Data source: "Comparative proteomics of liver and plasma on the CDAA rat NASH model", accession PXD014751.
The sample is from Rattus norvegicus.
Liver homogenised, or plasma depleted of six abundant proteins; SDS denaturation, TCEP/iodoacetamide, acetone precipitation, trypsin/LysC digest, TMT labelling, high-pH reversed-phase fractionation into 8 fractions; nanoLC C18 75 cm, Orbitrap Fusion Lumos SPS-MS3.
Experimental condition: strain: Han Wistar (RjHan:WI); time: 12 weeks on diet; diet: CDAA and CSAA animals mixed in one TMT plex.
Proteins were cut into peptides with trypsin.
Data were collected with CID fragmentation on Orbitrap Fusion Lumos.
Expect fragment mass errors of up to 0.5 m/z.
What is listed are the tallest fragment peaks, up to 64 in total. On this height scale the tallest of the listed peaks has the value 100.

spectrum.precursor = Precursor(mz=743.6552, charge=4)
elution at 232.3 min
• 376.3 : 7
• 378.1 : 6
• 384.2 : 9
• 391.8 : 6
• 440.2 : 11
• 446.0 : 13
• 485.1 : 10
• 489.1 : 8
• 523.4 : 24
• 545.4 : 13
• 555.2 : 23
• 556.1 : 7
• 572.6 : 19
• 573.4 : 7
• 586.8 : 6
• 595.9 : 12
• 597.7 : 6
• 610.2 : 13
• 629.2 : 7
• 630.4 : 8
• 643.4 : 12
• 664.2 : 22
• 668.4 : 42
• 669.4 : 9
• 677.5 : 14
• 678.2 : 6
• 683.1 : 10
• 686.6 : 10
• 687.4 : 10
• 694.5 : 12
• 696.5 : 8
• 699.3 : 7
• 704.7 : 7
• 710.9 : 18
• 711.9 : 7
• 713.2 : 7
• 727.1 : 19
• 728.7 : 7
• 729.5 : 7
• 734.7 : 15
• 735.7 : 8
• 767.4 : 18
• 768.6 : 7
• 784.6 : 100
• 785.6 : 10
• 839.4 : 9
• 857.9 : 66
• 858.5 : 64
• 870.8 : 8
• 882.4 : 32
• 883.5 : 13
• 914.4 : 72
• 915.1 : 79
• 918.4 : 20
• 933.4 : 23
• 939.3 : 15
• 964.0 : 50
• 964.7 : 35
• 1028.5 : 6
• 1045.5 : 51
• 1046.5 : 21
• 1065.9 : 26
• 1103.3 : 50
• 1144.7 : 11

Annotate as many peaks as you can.
- y3, 440.2
- y4, 555.2
- y5, 668.4
- y6, 767.4
- y6^2, 384.2
- y7, 882.4
- y8, 1045.5
- y8^2, 523.4
- y9, 1144.7
- y10^2, 629.2
- b6^2, 545.4
- b7^2, 595.9
- b8^2, 677.5
- b9^2, 727.1
- b10^2, 784.6
- b11^2, 857.9
- b12^2, 914.4
- b13^2, 964.0
- b15^2, 1103.3
- y8-17, 1028.5
- y4+i, 556.1
- y5+i, 669.4
- y6+i, 768.6
- y7+i, 883.5
- y8+i, 1046.5

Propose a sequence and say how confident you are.
(tmt)-FAGNK(tmt)ITYVDFLVYDVLDQHR - 0.99

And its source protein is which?
Glutathione S-transferase Mu 2 (Gstm2, P08010), residues 148 to 168; it is shared, with other genes numbering 1.

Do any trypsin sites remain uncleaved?
missed=1; after K5.

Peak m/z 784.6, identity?
Identity of m/z 784.6: b10^2 - the first 10 residues (FAGNKITYVD), charge 2+.